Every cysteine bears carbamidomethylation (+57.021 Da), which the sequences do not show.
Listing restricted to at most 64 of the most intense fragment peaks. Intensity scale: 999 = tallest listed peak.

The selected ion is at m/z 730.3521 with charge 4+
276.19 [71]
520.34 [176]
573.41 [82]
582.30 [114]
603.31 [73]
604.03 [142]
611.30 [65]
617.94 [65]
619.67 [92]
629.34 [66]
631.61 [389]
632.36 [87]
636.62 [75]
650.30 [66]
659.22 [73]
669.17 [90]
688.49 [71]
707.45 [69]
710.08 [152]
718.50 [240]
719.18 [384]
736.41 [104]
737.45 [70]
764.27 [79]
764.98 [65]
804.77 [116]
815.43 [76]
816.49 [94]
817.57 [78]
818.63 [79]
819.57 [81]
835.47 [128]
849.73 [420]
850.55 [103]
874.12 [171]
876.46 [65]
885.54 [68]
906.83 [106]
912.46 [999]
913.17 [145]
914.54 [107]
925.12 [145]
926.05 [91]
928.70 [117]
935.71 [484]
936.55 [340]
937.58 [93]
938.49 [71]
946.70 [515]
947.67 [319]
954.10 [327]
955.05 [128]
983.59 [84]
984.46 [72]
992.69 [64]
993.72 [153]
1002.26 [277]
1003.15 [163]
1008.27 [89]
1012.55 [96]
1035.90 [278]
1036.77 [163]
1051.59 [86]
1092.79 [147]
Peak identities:
276.19 y2 +TR
520.34 y4 +DE
736.41 y6 +SE
1012.55 y8 +YL
849.73 y14²⁺
946.70 y16²⁺ +PP
631.61 y16³⁺
669.17 y17³⁺ +L
764.27 y20³⁺ +ADV
874.12 y23³⁺ +DDV
912.46 y24³⁺ +D
629.34 b6
815.43 b8 +AD
914.54 b9 +V
954.10 b18²⁺
1035.90 b19²⁺ +Y
764.98 y13-H2O²⁺
Likeliest peptide: LADDDVADVLPPEHGQLVYLSEDETR, carrying a sodium ion in place of a proton (+21.982 Da) at an undetermined site [0.90]
Protein: RESC1/2 CYTH-like domain-containing protein (Tb07.22O10.680, Q57XL7) | Location: 364-389 | Taxon: Trypanosoma brucei

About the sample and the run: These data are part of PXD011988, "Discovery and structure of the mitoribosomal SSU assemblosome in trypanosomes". The sample originates from Trypanosoma brucei brucei TREU927. Sample details: strain: TREU927; material: affinity-purified mitoribosomal small subunit assembly intermediate. The proteins underwent trypsin digestion. Instrument for these spectra: LTQ Orbitrap Elite. The fragment scans are low resolution (about ±0.5 m/z).